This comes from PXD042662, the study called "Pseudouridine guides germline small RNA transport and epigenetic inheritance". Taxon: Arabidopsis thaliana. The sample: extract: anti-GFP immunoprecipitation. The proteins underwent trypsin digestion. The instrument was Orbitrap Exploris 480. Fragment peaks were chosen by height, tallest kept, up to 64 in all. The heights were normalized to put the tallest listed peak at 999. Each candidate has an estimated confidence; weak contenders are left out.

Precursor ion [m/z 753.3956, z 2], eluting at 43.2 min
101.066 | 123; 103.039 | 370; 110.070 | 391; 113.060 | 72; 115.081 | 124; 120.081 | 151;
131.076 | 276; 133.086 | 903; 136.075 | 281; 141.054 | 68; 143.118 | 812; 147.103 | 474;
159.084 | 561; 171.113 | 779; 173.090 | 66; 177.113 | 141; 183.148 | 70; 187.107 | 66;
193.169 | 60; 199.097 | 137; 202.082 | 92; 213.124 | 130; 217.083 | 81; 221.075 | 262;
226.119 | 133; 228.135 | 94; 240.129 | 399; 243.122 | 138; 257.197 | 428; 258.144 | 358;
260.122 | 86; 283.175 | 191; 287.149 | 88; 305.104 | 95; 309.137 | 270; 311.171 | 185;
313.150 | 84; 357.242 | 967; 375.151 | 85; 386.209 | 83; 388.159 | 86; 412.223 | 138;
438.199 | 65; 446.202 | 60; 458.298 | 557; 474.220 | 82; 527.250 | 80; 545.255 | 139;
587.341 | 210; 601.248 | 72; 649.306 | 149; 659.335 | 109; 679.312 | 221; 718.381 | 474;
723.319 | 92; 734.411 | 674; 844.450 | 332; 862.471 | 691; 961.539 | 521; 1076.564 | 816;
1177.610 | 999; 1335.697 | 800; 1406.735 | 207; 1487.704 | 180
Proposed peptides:
#1 VASATDVQFETPLK	very strong, 99%
Calculated mass: 1504.7773 Da
Precursor mass error: -0.4 ppm
Cleavages seen: 10 of 13
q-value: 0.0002
Measured neutral mass: 1504.777 Da
Ion assignments:
101.066 | 123 "none"; 103.039 | 370 "none"; 110.070 | 391 "none"; 113.060 | 72 "none"; 115.081 | 124 "none"; 120.081 | 151 "Imm-F";
131.076 | 276 "none"; 133.086 | 903 "none"; 136.075 | 281 "none"; 141.054 | 68 "none"; 143.118 | 812 "a2"; 147.103 | 474 "none";
159.084 | 561 "none"; 171.113 | 779 "b2"; 173.090 | 66 "none"; 177.113 | 141 "none"; 183.148 | 70 "none"; 187.107 | 66 "none";
193.169 | 60 "none"; 199.097 | 137 "none"; 202.082 | 92 "none"; 213.124 | 130 "none"; 217.083 | 81 "int(TD)"; 221.075 | 262 "none";
226.119 | 133 "none"; 228.135 | 94 "int(VQ)"; 240.129 | 399 "none"; 243.122 | 138 "none"; 257.197 | 428 "none"; 258.144 | 358 "b3";
260.122 | 86 "none"; 283.175 | 191 "none"; 287.149 | 88 "none"; 305.104 | 95 "none"; 309.137 | 270 "none"; 311.171 | 185 "b4-H2O";
313.150 | 84 "none"; 357.242 | 967 "none"; 375.151 | 85 "int(SATD)"; 386.209 | 83 "none"; 388.159 | 86 "none"; 412.223 | 138 "b5-H2O";
438.199 | 65 "none"; 446.202 | 60 "none"; 458.298 | 557 "y4"; 474.220 | 82 "none"; 527.250 | 80 "b6-H2O"; 545.255 | 139 "b6";
587.341 | 210 "y5"; 601.248 | 72 "none"; 649.306 | 149 "none"; 659.335 | 109 "y12-H2O^2+"; 679.312 | 221 "none"; 718.381 | 474 "none";
723.319 | 92 "none"; 734.411 | 674 "y6"; 844.450 | 332 "y7-H2O"; 862.471 | 691 "y7"; 961.539 | 521 "y8"; 1076.564 | 816 "y9";
1177.610 | 999 "y10"; 1335.697 | 800 "y12"; 1406.735 | 207 "y13"; 1487.704 | 180 "none"